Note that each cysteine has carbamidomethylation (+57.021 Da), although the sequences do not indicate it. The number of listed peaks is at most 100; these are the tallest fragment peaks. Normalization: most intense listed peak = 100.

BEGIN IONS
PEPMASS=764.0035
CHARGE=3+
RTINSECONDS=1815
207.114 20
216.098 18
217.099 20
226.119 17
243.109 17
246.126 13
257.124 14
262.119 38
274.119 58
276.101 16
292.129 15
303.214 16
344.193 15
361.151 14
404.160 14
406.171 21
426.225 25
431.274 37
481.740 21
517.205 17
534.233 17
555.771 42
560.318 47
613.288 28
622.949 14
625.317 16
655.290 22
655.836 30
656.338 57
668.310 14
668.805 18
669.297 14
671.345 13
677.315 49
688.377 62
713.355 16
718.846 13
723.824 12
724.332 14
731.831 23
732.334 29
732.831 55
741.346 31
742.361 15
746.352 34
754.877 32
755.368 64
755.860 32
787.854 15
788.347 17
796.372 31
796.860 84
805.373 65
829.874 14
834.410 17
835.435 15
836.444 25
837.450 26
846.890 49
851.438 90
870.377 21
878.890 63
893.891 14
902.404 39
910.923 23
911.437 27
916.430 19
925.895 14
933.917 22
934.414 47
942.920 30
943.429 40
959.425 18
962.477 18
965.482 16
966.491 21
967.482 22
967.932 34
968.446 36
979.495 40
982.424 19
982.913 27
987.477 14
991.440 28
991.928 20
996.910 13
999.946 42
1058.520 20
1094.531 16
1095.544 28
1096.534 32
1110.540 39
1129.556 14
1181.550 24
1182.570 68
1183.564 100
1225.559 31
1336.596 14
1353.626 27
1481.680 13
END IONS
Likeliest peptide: GSFNQM(+15.99)QQQDMQYQEQRK, very strong
Mods: oxidation on M6; Molecular formula: C93H144N30O34S2; Calculated mass: 2288.9903 Da; Precursor error: -0.7 ppm; Bond coverage: 14 of 17; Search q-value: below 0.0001; Protein match: Uncharacterized protein (Esi_0245_0008, D7FT52); Organism: Ectocarpus siliculosus; Order not shown by the fragments: G1-F3, R17-K18
Fragment assignments: 303.214 (y2+ +RK) | 431.274 (y3+ +Q) | 560.318 (y4+ +E) | 688.377 (y5+ +Q) | 851.438 (y6+ +Y) | 426.225 (y6++) | 979.495 (y7+ +Q) | 1110.540 (y8+ +M) | 555.771 (y8++) | 1225.559 (y9+ +D) | 613.288 (y9++) | 1353.626 (y10+ +Q) | 677.315 (y10++) | 1481.680 (y11+ +Q) | 741.346 (y11++) | 805.373 (y12++ +Q) | 878.890 (y13++ +M(+15.99)) | 942.920 (y14++ +Q) | 999.946 (y15++ +N) | 292.129 (b3+ +GSF) | 406.171 (b4+ +N) | 534.233 (b5+ +Q) | 671.345 (y5-NH3+) | 834.410 (y6-NH3+) | 962.477 (y7-NH3+) | 481.740 (y7-NH3++) | 1336.596 (y10-NH3+) | 668.310 (y10-H2O++) | 668.805 (y10-NH3++) | 732.334 (y11-H2O++) | 732.831 (y11-NH3++) | 796.372 (y12-H2O++) | 796.860 (y12-NH3++) | 846.890 (y13-CH4SO++) | 870.377 (y13-NH3++) | 910.923 (y14-CH4SO++) | 933.917 (y14-H2O++) | 934.414 (y14-NH3++) | 991.440 (y15-NH3++) | 274.119 (b3-H2O+) | 517.205 (b5-NH3+) | 243.109 (internal NQ) | 257.124 (internal QQ) | 262.119 (internal FN) | 276.101 (internal QM(+15.99)) | 404.160 (internal QM(+15.99)Q) | 943.429 (y14++ 13C)

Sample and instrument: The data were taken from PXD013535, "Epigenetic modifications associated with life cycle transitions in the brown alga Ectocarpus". Sampled organism(s): Ectocarpus siliculosus. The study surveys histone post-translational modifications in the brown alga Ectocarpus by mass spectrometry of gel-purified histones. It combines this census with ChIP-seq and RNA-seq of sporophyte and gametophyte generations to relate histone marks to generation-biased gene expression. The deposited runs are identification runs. Sample details: strain: Ec32; material: histones from isolated nuclei; extract: acid-extracted histones, SDS-PAGE gel band, protease digest. The protein sample was treated with trypsin for digestion. Spectra from Q Exactive HF-X, fragmentation method HCD.